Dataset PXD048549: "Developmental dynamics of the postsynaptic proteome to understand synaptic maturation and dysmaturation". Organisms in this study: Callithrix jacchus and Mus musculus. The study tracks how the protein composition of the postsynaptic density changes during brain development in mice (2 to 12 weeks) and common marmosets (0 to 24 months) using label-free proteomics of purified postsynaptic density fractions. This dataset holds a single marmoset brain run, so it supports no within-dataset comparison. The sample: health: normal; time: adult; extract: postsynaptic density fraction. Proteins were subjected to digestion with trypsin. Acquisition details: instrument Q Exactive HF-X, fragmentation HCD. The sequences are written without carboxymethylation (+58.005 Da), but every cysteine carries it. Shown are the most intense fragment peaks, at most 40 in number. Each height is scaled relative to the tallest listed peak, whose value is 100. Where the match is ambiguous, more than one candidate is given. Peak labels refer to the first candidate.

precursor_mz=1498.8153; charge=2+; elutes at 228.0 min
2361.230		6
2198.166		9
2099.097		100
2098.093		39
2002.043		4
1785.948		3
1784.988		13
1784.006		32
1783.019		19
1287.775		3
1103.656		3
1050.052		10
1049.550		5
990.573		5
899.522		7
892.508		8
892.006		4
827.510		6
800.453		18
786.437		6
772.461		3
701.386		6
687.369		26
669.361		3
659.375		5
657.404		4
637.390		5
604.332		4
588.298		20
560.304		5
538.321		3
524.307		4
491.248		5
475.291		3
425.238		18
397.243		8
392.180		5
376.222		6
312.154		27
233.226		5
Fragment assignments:
mz,ion
657.404,y5
827.510,y7
990.573,y8
1103.656,y9
1287.775,y11
1783.019,y16
892.006,y16++
2098.093,y19
1049.550,y19++
524.307,b5
637.390,b6
800.453,b7
899.522,b8
786.437,y14-NH3++
772.461,a7
312.154,int(PVD)
376.222,int(IYV)
392.180,int(DIY)
425.238,int(PVDI)
491.248,int(VDIY)
588.298,int(PVDIY)
687.369,int(PVDIYV)
892.508,y16++ isotope
1050.052,y19++ isotope
Call: IVPVDIYVPGCPPTAEALLYGILQLQR (strong, 90%)
Mods: only the fixed ones | Calculated mass: 2995.6093 Da | Backbone bonds with an ion: 10 of 26 | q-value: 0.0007 | Measured neutral mass: 2995.616 Da | Residues the ladder does not order: I1-D5, P9-C11, P12-E16, A17-L18, G21-I22, L23-R27